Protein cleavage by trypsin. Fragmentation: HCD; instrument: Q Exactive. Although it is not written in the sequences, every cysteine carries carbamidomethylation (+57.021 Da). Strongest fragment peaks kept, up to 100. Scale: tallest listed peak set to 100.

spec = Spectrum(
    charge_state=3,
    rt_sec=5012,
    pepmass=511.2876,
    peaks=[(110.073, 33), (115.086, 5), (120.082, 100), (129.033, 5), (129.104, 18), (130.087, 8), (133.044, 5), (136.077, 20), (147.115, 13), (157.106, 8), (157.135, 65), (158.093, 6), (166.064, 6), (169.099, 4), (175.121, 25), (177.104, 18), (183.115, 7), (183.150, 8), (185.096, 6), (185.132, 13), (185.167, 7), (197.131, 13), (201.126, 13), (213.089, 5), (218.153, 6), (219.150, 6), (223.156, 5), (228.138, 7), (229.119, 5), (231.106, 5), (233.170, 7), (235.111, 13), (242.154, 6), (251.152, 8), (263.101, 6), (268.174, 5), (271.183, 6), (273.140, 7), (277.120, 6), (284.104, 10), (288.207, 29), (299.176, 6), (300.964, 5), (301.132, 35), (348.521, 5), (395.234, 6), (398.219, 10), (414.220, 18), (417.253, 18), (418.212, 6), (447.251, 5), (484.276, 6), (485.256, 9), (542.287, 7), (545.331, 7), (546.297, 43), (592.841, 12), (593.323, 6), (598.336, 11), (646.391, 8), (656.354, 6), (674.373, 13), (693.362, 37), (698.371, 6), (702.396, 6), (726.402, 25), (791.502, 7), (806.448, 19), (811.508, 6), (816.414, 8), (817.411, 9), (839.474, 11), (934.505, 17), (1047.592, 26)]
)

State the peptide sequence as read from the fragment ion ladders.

The uncharged mass of the precursor at m/z 511.2876 (3+) is 1530.841 Da.

From a start of water plus a proton (19.018), the y ions read from the C-terminal end:
y1 175.121: +156.103 = R
y2 288.207: +113.086 = L/I
y3 417.253: +129.046 = E
y4 546.297: +129.044 = E
y5 693.362: +147.065 = F
y6 806.448: +113.086 = L/I
y7 934.505: +128.057 = Q
y8 1047.592: +113.087 = L/I
End of the y ladder to MH+: 484.26 = residues not identified by this step

Here is the b series, read from the N-terminus and starting from a proton (1.007):
b2 185.132: +184.125 = a gap consistent with A + L/I
b4 485.256: +300.124 = a gap consistent with H + Y, or N + W
b5 598.336: +113.080 = L/I
b6 726.402: +128.066 = Q
b7 839.474: +113.072 = L/I

Putting the steps together: {184.125}{300.124}LQLFEELR. This is not a full sequence. Each L may be isoleucine.

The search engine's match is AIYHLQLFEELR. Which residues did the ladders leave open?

AI accounts for the 184.125 gap (calc. 184.121).
YH accounts for the 300.124 gap (calc. 300.122).
The whole peptide comes to 1530.819 Da, against 1530.841 measured.

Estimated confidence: firm, 99%
Assigned peaks: [(175.121, "y1"), (288.207, "y2"), (417.253, "y3"), (546.297, "y4"), (693.362, "y5"), (806.448, "y6"), (934.505, "y7"), (1047.592, "y8"), (592.841, "y9++"), (674.373, "y10++"), (185.132, "b2"), (485.256, "b4"), (598.336, "b5"), (726.402, "b6"), (839.474, "b7"), (158.093, "y1-NH3"), (271.183, "y2-NH3"), (157.135, "a2"), (223.156, "internal HL-CO"), (242.154, "internal LQ"), (251.152, "internal HL"), (273.140, "internal YH-CO"), (277.120, "internal FE"), (301.132, "internal YH"), (414.220, "internal IYH"), (110.073, "imm H"), (120.082, "imm F"), (136.077, "imm Y")]